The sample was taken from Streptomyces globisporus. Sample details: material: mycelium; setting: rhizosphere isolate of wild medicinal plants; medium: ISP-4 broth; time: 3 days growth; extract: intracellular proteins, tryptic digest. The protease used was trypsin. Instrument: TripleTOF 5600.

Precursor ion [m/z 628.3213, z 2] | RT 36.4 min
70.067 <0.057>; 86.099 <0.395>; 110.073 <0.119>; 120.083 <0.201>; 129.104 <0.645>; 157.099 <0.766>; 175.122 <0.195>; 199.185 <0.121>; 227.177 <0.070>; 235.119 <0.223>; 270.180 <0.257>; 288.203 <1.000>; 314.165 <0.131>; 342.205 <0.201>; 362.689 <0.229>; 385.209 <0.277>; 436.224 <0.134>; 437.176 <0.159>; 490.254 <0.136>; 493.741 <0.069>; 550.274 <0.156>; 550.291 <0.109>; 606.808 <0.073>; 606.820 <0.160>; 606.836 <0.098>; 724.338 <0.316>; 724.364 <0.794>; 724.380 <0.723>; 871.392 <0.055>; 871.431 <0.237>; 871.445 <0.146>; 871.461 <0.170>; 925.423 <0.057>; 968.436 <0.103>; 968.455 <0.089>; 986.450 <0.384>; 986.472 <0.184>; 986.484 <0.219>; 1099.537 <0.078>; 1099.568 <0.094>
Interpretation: (carb)-ILDFPHSDLR (85%)
Chemical formula: C56H86N16O17 | Monoisotopic mass: 1254.6357 Da | Mass error: -6.1 ppm | Measured neutral mass: 1254.628 Da
Explained peaks:
70.067 <0.057> (immonium P); 86.099 <0.395> (immonium L/I); 110.073 <0.119> (immonium H); 120.083 <0.201> (immonium F); 129.104 <0.645> (a1); 157.099 <0.766> (b1); 175.122 <0.195> (y1); 199.185 <0.121> (?); 227.177 <0.070> (?); 235.119 <0.223> (int PH); 270.180 <0.257> (b2); 288.203 <1.000> (y2); 314.165 <0.131> (y5^2); 342.205 <0.201> (?); 362.689 <0.229> (y6^2); 385.209 <0.277> (b3); 436.224 <0.134> (y7^2); 437.176 <0.159> (int PHSD); 490.254 <0.136> (y4); 493.741 <0.069> (y8^2); 550.274 <0.156> (y9^2); 550.291 <0.109> (?); 606.808 <0.073> (?); 606.820 <0.160> (?); 606.836 <0.098> (?); 724.338 <0.316> (?); 724.364 <0.794> (?); 724.380 <0.723> (y6); 871.392 <0.055> (?); 871.431 <0.237> (?); 871.445 <0.146> (y7); 871.461 <0.170> (?); 925.423 <0.057> (?); 968.436 <0.103> (?); 968.455 <0.089> (b8); 986.450 <0.384> (?); 986.472 <0.184> (y8); 986.484 <0.219> (?); 1099.537 <0.078> (?); 1099.568 <0.094> (y9)